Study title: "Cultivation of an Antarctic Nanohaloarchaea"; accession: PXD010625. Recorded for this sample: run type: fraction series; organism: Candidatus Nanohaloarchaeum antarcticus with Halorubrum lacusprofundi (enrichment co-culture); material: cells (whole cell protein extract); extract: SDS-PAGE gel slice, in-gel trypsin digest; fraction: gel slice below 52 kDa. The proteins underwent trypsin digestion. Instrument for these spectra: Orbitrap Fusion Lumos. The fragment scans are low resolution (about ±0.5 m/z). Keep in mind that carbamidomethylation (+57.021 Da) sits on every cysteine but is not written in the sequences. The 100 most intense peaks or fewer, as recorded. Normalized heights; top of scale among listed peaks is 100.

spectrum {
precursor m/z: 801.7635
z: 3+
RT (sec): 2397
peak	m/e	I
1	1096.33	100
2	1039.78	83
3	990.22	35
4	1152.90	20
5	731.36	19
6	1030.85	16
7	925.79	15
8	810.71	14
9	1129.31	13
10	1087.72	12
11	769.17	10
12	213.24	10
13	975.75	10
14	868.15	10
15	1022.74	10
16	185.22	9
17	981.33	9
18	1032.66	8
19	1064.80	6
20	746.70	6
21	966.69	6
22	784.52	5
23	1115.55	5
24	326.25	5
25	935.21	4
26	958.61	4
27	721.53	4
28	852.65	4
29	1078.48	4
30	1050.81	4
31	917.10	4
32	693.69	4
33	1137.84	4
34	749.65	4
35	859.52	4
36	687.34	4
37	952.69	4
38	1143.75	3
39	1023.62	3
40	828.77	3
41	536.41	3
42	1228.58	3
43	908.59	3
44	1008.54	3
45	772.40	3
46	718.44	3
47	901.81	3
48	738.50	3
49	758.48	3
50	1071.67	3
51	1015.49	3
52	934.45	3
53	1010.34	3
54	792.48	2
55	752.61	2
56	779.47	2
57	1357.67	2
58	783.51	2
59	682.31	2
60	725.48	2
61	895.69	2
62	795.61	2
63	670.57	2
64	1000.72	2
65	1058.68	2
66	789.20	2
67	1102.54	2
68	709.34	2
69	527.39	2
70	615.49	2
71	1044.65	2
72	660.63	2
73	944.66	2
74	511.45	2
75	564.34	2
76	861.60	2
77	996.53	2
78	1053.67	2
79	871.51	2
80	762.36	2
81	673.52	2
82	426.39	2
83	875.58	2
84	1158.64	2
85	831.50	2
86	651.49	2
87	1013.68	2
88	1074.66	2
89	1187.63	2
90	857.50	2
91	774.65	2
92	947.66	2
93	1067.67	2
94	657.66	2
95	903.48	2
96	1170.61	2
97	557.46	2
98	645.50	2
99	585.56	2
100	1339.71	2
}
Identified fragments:
185.22: a2
213.24: b2
731.36: y18+++
769.17: y19+++
784.52: b7
810.71: y13++
868.15: y14++ or b15-H2O++
908.59: y7
925.79: y15++ or b16-H2O++
981.33: y16-H2O++
990.22: y16++
1030.85: y17-H2O++
1039.78: y17++
1064.80: b18++
1096.33: y18++
1129.31: b19++
1152.90: y19++
Rank 1: VLIVEDDERLAELTRDFLEK
Confidence: 99%
Matched intensity: 60%
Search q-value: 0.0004
Measured neutral mass: 2402.269 Da